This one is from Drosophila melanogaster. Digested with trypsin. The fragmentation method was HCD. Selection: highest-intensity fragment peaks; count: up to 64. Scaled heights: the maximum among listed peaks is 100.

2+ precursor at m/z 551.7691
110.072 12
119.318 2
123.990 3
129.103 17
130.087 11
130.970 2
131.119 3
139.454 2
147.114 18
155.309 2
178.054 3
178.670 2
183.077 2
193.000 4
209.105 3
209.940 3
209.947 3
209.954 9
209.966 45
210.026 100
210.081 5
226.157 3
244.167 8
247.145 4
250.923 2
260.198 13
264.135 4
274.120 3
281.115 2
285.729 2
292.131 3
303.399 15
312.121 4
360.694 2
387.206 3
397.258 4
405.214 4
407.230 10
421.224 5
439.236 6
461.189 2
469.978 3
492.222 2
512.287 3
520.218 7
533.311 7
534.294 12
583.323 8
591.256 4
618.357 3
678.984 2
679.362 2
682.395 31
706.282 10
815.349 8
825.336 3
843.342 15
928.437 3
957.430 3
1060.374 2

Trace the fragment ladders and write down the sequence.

At charge 2+, a precursor m/z of 551.7691 gives a neutral mass of 1101.524 Da.

y series, read from the C-terminus, starting from water plus a proton (19.018):
y1 147.114: +128.096 = K
y2 260.198: +113.084 = L/I
y3 397.258: +137.060 = H
y4 512.287: +115.029 = D
y5 583.323: +71.036 = A
From the final y ion to the full peptide (MH+): 519.21 = a stretch that the mass alone does not identify

b series, N-terminal end first, starting from the mass of a proton (1.007):
b(n) 183.077: +182.070 = a stretch that the mass alone does not identify
b(n) 312.121: +129.044 = E
b(n) 520.218: +208.097 = perhaps A + H (order unknown)
b(n) 591.256: +71.038 = A
b(n) 706.282: +115.026 = D
b(n) 843.342: +137.060 = H
Gap between the last b ion and the whole peptide (MH+, less water): 241.18 = perhaps K + L/I (order unknown)

What the steps support is {182.070}E{208.097}ADHLK; they leave the rest open. Each L may be isoleucine.

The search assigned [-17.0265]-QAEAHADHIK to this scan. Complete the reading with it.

The gap of 182.070 is [-17.0265]-QA, calculated 182.069.
The gap of 208.097 is AH, calculated 208.096.
Its calculated mass is 1101.520 Da, and the precursor gives 1101.524.

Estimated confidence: secure
Fragment matches: y1 +K (147.114), y2 +I (260.198), y3 +H (397.258), y4 +D (512.287), y5 +A (583.323), y6^2 +H (360.694), b2 +[-17.0265]-QA (183.077), b3 +E (312.121), b5 +AH (520.218), b6 +A (591.256), b7 +D (706.282), b8 +H (843.342), y1-H2O (129.103), y1-NH3 (130.087), y7-H2O^2 (387.206), b8-H2O (825.336), a5 (492.222), a8 (815.349), int(HADH) (461.189), imm H (110.072)